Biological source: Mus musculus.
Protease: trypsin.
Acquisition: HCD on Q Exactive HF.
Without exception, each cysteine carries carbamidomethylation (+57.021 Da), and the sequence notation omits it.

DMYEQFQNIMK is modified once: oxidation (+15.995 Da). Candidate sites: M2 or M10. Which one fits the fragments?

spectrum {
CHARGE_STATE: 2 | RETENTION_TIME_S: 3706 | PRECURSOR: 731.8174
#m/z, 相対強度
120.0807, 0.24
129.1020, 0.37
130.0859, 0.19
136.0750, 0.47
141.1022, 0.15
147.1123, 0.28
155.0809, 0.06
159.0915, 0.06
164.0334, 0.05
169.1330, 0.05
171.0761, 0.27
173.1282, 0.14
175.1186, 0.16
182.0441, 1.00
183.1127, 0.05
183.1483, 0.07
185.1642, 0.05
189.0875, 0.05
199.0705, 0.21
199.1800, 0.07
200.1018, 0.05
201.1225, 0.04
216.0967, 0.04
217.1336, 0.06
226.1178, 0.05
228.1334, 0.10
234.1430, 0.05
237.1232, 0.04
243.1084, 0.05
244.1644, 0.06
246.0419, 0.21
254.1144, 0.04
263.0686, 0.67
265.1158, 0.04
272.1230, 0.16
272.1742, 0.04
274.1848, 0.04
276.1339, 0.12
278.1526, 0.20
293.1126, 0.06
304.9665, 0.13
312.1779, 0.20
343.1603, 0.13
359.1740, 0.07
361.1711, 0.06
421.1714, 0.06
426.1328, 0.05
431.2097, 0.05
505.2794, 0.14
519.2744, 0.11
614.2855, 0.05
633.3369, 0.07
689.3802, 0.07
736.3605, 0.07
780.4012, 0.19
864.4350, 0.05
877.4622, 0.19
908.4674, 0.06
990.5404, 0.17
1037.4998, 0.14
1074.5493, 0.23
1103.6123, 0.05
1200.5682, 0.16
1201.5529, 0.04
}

Evidence: b2+ at 263.0686, y2+ at 278.1526 and y6+ at 780.4012. Fits M2. Does not fit M10. The modification is located at M2, i.e. DM[Oxidation]YEQFQNIMK.

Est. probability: 99%
Matched peaks:
120.0807 → imm. F
129.1020 → y1-H2O+
130.0859 → y1-NH3+
136.0750 → imm. Y
147.1123 → y1+
199.0705 → b2-CH4SO+
263.0686 → b2+
278.1526 → y2+
359.1740 → NIM internal
421.1714 → YEQ internal
426.1328 → b3+
505.2794 → y4+
633.3369 → y5+
780.4012 → y6+
908.4674 → y7+
1037.4998 → y8+
1200.5682 → y9+
Apparently also in the isolation window: TSTAILSTGIGSLDK (2+, m/z 732.40): b2+ 189.0875, b4+ 361.1711, y5+ 519.2744, y7+ 689.3802, y9+ 877.4622, y10+ 990.5404